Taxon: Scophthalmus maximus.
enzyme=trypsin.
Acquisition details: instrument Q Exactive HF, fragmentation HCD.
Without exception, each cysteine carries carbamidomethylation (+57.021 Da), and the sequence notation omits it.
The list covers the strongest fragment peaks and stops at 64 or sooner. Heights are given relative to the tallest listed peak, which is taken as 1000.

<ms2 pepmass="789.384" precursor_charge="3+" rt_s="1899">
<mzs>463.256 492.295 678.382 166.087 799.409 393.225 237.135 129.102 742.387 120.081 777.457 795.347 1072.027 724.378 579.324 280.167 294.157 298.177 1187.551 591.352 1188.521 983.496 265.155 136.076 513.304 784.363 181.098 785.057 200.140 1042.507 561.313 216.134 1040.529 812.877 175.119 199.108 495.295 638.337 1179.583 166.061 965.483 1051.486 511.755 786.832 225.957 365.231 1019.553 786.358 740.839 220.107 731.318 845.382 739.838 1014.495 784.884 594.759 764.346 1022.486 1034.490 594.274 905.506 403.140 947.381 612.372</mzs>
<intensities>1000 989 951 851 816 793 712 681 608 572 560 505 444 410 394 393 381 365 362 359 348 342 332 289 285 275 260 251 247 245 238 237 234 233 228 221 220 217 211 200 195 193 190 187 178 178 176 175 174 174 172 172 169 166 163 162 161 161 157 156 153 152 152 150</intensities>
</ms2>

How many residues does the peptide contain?
Length: 22 residues.

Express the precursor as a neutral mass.
2365.130 Da, obtained as 3 × (m/z − 1.00728).

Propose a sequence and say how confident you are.
VHGVVSYGPSGM[+15.9949]CNQVSKPTVF, 0.99

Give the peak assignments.
- 120.081: F immonium
- 136.076: Y immonium
- 166.087: y1
- 181.098: PT-H2O internal
- 199.108: PT internal
- 216.134: SK internal
- 237.135: b2
- 265.155: y2
- 280.167: PTV-H2O internal
- 294.157: b3
- 298.177: PTV internal
- 365.231: a4
- 393.225: b4
- 403.140: CNQ internal
- 463.256: y4
- 492.295: b5
- 511.755: b11-H2O++
- 561.313: b6-H2O
- 579.324: b6
- 591.352: y5
- 594.274: b12++
- 678.382: y6
- 724.378: b7-H2O
- 731.318: b14++
- 742.387: b7
- 777.457: y7
- 784.363: y14++
- 786.832: b15-NH3++
- 795.347: b15++
- 799.409: b8
- 812.877: y15++
- 905.506: y8
- 965.483: b10-H2O
- 983.496: b10
- 1019.553: y9
- 1051.486: b20++
- 1179.583: y10
- 1187.551: b12

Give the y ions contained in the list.
y1, y2, y4, y5, y6, y7, y8, y9, y10, y14 and y15.